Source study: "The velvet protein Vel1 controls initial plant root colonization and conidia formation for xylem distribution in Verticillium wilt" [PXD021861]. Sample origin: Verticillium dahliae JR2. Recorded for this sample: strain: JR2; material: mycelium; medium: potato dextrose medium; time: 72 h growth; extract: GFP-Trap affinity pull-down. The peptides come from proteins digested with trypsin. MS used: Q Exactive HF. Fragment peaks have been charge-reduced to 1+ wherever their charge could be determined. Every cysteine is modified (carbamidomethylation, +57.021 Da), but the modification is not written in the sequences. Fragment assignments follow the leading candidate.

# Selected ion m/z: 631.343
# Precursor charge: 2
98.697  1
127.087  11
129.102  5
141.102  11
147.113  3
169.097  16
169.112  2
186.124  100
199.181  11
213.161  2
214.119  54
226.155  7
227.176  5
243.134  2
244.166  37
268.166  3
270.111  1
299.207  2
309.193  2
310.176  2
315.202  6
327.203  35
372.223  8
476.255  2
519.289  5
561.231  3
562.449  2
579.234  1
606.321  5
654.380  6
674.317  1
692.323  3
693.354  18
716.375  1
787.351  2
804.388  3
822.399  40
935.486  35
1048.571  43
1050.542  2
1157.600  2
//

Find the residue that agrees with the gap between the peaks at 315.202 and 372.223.
Observed difference: 57.021. Matching residue: glycine (G). Residue mass: 57.021.

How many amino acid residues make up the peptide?
12 amino acid residues.

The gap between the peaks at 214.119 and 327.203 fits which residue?
The spacing of 113.084 matches leucine or isoleucine (L/I), whose residue mass is 113.084.

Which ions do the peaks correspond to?
- 147.11: y1
- 244.17: y2
- 315.20: y3
- 372.22: y4
- 519.29: y5
- 606.32: y6
- 693.35: y7
- 822.40: y8
- 935.49: y9
- 1048.57: y10
- 214.12: b2
- 327.20: b3
- 129.10: y1-H2O
- 226.16: y2-H2O
- 804.39: y8-H2O
- 309.19: b3-H2O
- 310.18: b3-NH3
- 186.12: a2
- 299.21: a3
- 141.10: AP-CO internal
- 169.10: AP internal
- 199.18: LI-CO internal
- 213.16: VL internal
- 227.18: LI internal
- 243.13: IE internal

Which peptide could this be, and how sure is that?
#1 NVLIESSFGAPK, 0.99

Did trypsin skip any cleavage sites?
Missed sites: 0.